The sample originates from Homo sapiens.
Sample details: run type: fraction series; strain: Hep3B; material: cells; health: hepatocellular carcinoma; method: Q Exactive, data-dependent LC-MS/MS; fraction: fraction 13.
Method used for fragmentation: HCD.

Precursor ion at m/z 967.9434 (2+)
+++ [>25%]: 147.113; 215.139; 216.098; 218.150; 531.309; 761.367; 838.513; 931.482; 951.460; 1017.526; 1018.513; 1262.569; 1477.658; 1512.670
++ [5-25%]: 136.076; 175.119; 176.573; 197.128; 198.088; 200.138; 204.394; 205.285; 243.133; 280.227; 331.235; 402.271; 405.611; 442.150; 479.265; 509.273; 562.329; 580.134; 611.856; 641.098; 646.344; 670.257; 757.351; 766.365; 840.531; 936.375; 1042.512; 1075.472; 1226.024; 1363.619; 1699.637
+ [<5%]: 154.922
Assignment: ELSQNTDESGLN(deam)DEAIAK (0.99)
Measured neutral mass: 1933.872 Da
Order taken from the database: E1-L2, S3-Q4, D7-E8, G10-L11
Assignments: y1 (147.113), internal-SQ-H2O (198.088), y2-H2O (200.138), a2 (215.139), internal-SQ (216.098), y2 (218.150), b2 (243.133), y3 (331.235), y4 (402.271), y5 (531.309), y6 (646.344), y7 (761.367), y9 (931.482), y10 (1018.513), y12 (1262.569), y13 (1363.619), y14 (1477.658)